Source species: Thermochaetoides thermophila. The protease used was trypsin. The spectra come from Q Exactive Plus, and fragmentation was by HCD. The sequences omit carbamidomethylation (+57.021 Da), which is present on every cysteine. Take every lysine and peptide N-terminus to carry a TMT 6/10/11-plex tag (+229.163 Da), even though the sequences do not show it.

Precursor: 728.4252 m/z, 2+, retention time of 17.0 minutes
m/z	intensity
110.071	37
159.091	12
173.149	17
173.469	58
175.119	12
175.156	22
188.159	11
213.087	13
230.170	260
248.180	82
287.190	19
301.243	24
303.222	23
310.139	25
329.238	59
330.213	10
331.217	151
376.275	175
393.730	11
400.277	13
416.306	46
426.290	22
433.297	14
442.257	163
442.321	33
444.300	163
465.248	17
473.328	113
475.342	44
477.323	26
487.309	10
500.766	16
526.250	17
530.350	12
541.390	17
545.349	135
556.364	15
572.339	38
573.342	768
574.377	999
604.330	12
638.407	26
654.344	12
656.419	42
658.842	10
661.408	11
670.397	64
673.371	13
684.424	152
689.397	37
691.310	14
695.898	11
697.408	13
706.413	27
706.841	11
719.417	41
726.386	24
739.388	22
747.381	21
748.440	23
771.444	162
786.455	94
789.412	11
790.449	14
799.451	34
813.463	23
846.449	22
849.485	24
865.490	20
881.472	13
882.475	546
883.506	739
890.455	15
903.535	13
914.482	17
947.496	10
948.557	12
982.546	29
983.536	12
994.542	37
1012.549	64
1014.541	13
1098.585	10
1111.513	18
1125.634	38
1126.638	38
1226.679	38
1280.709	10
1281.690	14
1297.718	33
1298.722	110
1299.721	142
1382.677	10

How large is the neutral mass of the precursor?
With 1.00728 as the proton mass, (m/z − 1.00728) × 2 = 1454.836 Da.

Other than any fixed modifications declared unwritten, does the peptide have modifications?
Modifications to report: none.

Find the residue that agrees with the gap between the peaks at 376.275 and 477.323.
Observed difference: 101.048. Matching residue: threonine (T). Residue mass: 101.048.

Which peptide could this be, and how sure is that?
TLEPPDPTK (99%)

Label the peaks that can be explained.
- internal-PD, 213.09
- whole tag, 230.17
- a(1), 303.22
- internal-PPD, 310.14
- b(1), 331.22
- y(1), 376.28
- y(5)++, 393.73
- a(2), 416.31
- b(2)-H2O, 426.29
- y(6)++, 442.26
- b(2), 444.30
- y(2), 477.32
- a(3), 545.35
- y(3)-H2O, 556.36
- b(3), 573.34
- y(3), 574.38
- b(4), 670.40
- y(4), 689.40
- prec-H2O++, 719.42
- y(5), 786.46
- y(6)-H2O, 865.49
- b(6), 882.48
- y(6), 883.51
- y(7)-H2O, 994.54
- y(7), 1012.55
- y(8), 1125.63
- y(8) isotope, 1126.64
Another precursor seems to contribute: VIVDDPNPK (2+), giving b(2) 442.32, y(2) 473.33, b(3) 541.39, b(4) 656.42, y(4) 684.42, b(5) 771.44, y(5) 799.45, y(6) 914.48